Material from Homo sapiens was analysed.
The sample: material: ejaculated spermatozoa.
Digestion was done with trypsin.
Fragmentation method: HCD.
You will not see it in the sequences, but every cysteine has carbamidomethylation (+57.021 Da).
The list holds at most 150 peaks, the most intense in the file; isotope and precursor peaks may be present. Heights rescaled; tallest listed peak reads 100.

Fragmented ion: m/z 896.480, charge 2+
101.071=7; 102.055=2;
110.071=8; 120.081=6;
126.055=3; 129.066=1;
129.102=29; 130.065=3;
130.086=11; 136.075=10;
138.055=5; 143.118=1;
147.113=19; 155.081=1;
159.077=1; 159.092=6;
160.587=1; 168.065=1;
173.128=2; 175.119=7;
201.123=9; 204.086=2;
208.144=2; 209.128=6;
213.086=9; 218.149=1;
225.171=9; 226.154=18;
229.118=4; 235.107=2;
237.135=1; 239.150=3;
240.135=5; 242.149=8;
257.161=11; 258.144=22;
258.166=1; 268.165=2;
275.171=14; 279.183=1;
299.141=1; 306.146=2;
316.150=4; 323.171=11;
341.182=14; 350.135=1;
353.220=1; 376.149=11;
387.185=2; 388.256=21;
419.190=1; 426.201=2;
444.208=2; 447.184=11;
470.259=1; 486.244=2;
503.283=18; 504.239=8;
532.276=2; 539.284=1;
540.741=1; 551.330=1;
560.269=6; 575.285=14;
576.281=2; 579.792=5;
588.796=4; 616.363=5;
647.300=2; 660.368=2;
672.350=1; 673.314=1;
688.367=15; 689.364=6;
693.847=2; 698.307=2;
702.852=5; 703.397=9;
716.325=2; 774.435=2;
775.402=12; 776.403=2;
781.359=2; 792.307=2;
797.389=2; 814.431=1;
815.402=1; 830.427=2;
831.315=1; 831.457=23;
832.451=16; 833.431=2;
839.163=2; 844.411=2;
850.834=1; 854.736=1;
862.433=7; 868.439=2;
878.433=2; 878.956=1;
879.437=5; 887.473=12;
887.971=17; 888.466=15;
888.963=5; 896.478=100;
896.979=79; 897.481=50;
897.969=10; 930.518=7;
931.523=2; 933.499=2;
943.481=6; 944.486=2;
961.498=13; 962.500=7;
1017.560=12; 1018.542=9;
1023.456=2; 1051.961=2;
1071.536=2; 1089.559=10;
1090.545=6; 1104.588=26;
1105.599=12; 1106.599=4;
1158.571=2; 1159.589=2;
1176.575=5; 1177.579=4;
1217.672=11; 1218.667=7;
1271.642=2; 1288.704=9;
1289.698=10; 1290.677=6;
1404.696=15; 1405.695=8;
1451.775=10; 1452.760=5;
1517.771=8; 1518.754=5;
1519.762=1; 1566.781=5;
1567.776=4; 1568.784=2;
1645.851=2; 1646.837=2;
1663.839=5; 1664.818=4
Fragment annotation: 101.071 immonium Q, 129.066 internal-GA, 129.102 y1-18, 130.086 y1-17, 136.075 immonium Y, 147.113 y1, 159.077 internal-AS, 173.128 internal-LS-28, 201.123 internal-LS, 208.144 b2-18, 209.128 b2-17, 213.086 internal-PD, 226.154 b2, 229.118 internal-ID, 235.107 internal-YA, 242.149 internal-LQ, 257.161 y2-18, 258.144 y2-17, 258.166 y2-18 iso1, 275.171 y2, 316.150 internal-SID, 323.171 b3-18, 341.182 b3, 350.135 internal-DYA, 376.149 internal-PDY, 387.185 internal-ASID, 388.256 y3, 447.184 internal-PDYA, 470.259 internal-IDLQ, 486.244 b4-18, 503.283 y4, 504.239 b4, 560.269 internal-PDYAL, 575.285 b5, 579.792 b12-18(2+), 588.796 b12(2+), 616.363 y5, 647.300 internal-PDYALS, 660.368 a6, 688.367 b6, 693.847 b14-18(2+), 702.852 b14(2+), 703.397 y6, 774.435 y7, 775.402 b7, 776.403 b7 iso1, 814.431 y8-17, 831.457 y8, 844.411 b8-18, 862.433 b8, 887.473 prec-18(2+), 887.971 prec-17(2+), 888.466 prec-17(2+) iso1, 888.963 prec-17(2+) iso2, 896.478 prec(2+), 896.979 prec(2+) iso1, 897.481 prec(2+) iso2, 930.518 y9, 931.523 y9 iso1, 933.499 a9, 943.481 b9-18, 944.486 b9-18 iso1, 961.498 b9, 962.500 b9 iso1, 1017.560 y10, 1071.536 b11-18, 1089.559 b11, 1104.588 y11, 1105.599 y11 iso1, 1106.599 y11 iso2, 1158.571 b12-18, 1176.575 b12, 1177.579 b12 iso1, 1217.672 y12, 1218.667 y12 iso1, 1271.642 b13-18, 1288.704 y13, 1289.698 y13 iso1, 1404.696 b14, 1405.695 b14 iso1, 1451.775 y14, 1517.771 b15, 1566.781 y15, 1567.776 y15 iso1, 1568.784 y15 iso2, 1645.851 b16, 1663.839 y16
Leading candidate: KPDYALSSVGASIDLQK
Match confidence: secure
Other candidates: none
PTMs: none; Elemental formula: C79H130N20O27; Theoretical neutral mass: 1790.9414 Da; Protein match: Sperm-associated antigen 4 protein (SPAG4, Q9NPE6); Residues: 256-272; Observed mass: 1790.945 Da; Order taken from the database: none